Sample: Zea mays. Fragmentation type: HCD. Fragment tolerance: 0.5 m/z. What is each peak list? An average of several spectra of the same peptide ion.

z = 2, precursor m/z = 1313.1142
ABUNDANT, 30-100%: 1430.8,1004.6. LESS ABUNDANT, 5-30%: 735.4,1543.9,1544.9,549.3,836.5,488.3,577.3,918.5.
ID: GTSTM(+15.99)TPENFLPTDIPATWAAMEK
ID confidence: strong, 90%
Chemical formula: C115H177N27O39S2
Matched intensity: 96%
Backbone bonds with an ion: 6 of 23
Assigned peaks: 549.3 [y5]; 735.4 [y6]; 836.5 [y7]; 1004.6 [y9]; 1430.8 [y13]; 1543.9 [y14]; 577.3 [b6-H2O]; 918.5 [b9-NH3]; 1544.9 [y14 isotope]